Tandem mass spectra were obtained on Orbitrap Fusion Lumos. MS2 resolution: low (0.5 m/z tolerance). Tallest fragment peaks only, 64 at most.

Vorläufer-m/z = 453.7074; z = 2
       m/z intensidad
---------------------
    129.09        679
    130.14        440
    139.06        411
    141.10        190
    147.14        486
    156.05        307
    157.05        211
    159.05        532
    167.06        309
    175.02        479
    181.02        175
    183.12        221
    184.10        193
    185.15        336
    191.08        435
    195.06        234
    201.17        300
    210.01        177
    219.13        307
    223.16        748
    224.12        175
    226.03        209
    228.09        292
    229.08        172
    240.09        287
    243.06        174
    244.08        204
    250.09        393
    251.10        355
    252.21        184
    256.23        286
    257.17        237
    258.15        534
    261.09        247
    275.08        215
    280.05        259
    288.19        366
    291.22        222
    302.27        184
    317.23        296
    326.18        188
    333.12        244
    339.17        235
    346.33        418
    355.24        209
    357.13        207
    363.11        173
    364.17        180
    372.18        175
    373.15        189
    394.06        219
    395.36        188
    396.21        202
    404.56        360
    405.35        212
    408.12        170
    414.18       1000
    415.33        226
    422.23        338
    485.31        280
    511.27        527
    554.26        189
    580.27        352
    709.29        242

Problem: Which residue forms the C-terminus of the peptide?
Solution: Arginine (R).

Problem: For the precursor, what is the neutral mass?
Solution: From (m/z − 1.00728) × 2 we get 905.400 Da.

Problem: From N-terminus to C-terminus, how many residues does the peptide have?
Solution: The peptide has 8 residues.

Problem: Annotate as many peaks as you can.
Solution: 175.02 y1, 317.23 y3, 414.18 y4, 511.27 y5, 256.23 y5(2+), 396.21 b3, 228.09 y2-18, 580.27 y6-98, 709.29 y7-98, 201.17 a2, 404.56 parent-98(2+), 415.33 y4 iso1

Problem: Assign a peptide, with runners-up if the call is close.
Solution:
1. VES[+79.9663]PPAAR (firm)

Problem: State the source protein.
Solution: E3 ubiquitin-protein ligase Praja-1 (Pja1, O55176), residues 135 to 142.

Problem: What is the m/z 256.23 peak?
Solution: For m/z 256.23, the assignment is y5(2+): the last 5 residues (PPAAR), charge 2+.

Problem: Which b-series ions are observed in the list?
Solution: b3.